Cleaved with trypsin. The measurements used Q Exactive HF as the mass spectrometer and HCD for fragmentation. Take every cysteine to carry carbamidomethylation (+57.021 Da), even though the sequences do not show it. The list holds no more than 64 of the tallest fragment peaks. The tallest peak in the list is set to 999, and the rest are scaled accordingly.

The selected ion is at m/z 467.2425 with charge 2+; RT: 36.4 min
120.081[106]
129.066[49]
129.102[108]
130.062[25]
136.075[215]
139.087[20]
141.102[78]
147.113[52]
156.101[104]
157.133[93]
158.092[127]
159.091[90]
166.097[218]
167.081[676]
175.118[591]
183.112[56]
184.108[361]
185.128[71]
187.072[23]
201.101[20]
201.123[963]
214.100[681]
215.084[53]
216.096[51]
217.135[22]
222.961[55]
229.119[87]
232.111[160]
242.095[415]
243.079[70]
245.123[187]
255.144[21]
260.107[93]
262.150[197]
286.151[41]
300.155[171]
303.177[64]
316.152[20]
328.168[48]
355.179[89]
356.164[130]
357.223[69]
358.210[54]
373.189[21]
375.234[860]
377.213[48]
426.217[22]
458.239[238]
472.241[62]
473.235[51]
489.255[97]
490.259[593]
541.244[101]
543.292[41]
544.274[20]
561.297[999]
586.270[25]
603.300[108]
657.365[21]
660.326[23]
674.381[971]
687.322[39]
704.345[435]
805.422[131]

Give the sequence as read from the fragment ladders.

Taking the precursor at m/z 467.2425 with its charge of 2+, we get a neutral mass of 932.470 Da.

With water plus a proton (19.018) as the starting point, the y ladder from the C-terminus reads:
y1 175.118: +156.100 = R
y2 262.150: +87.032 = S
y3 375.234: +113.084 = L/I
y4 490.259: +115.025 = D
y5 561.297: +71.038 = A
y6 674.381: +113.084 = L/I
y7 805.422: +131.041 = M
Delta (MH+ - last y): 128.06 = Q

b ions: N-terminus first, starting mass one proton (1.007):
b2 260.107: +259.100 = possibly C(+57.02) + V, or M + Q (order not shown)
b3 373.189: +113.082 = L/I

The match is the peptide QMLADISR. Its calculated mass is 932.475 Da. The masses do not tell L from I, so that choice is not read from the ladders.

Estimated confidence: 99%
Interpreted peaks:
- 561.297: y5
- 674.381: y6
- 201.123: internal-IS
- 375.234: y3
- 490.259: y4
- 175.118: y1
- 242.095: b2-H2O
- 458.239: parent-H2O^2+
- 262.150: y2
- 245.123: y2-NH3
- 300.155: internal-LAD
- 232.111: a2
- 805.422: y7
- 356.164: b3-NH3
- 158.092: y1-NH3
- 541.244: b5-H2O
- 157.133: internal-LA-CO
- 260.107: b2
- 355.179: b3-H2O
- 229.119: internal-DI
- 185.128: internal-LA
- 243.079: b2-NH3
- 357.223: y3-H2O
- 183.112: internal-IS-H2O
- 358.210: y3-NH3
- 473.235: y4-NH3
- 543.292: y5-H2O
- 187.072: internal-AD
- 426.217: b4-H2O
- 373.189: b3
- 316.152: internal-DIS
- 544.274: y5-NH3